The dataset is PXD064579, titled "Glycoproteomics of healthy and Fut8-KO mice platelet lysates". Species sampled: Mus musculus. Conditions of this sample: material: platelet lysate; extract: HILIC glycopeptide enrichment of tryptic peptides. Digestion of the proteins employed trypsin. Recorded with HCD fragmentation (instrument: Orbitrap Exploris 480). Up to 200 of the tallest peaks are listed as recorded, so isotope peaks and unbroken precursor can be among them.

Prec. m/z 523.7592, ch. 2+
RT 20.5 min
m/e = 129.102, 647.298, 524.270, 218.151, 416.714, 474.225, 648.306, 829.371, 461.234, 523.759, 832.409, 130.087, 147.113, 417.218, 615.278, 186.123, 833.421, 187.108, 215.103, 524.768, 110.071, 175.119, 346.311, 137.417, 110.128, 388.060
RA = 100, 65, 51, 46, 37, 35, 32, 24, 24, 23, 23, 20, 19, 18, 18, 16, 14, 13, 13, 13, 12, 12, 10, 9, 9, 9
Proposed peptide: VDGKADGADAK
Certainty: 0.99
Modifications: none
Calculated monoisotopic mass: 1045.5040 Da
Mass error: -0.1 ppm
Share of listed intensity explained: 76%
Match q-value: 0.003
Precursor neutral mass: 1045.504 Da
Specificity: one end was not made by the enzyme
Peak labels: y1-18 = 129.102, y1-17 = 130.087, y1 = 147.113, internal GK = 186.123, a2 = 187.108, b2 = 215.103, y2 = 218.151, y9^2+ = 416.714, y9^2+ isotope = 417.218, y5 = 461.234, y10^2+ = 474.225, prec^2+ = 523.759, y7 = 647.298, y7 isotope = 648.306, b9 = 829.371, y9 = 832.409